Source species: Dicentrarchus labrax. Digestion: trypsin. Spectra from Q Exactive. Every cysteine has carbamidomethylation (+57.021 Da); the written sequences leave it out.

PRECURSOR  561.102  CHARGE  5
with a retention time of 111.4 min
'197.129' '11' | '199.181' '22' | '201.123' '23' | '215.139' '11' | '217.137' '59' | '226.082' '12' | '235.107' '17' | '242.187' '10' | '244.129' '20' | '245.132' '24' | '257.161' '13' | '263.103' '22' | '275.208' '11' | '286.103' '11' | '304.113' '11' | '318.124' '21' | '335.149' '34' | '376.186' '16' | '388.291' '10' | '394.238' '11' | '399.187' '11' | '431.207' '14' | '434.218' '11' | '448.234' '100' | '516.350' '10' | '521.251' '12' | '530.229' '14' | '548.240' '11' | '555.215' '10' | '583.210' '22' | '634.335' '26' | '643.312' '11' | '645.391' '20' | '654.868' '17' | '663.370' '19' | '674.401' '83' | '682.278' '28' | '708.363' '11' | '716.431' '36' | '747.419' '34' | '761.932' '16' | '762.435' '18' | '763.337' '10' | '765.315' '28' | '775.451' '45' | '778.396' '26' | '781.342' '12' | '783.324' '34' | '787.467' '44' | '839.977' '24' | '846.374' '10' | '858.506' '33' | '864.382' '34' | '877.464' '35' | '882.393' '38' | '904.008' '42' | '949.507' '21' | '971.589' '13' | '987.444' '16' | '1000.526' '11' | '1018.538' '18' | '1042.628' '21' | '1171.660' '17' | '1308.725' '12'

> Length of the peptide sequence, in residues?
Length: 27 residues.

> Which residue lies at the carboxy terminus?
That is lysine (K).

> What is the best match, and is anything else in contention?
TNDDHVTVIGAGVTLHEALAAAEQLKK
Match confidence: secure

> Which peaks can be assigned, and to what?
y2 (275.21), y3 (388.29), y7^2+ (394.24), y4 (516.35), a5 (555.22), b5 (583.21), y5 (645.39), y12^2+ (654.87), b6 (682.28), y6 (716.43), y14^2+ (761.93), y14^2+ M+1 (762.44), b7-H2O (765.32), b7 (783.32), y7 (787.47), y16^2+ (839.98), y8 (858.51), b8-H2O (864.38), b8 (882.39), y18^2+ (904.01), y9 (971.59), y10 (1042.63), y11 (1171.66), y12 (1308.73)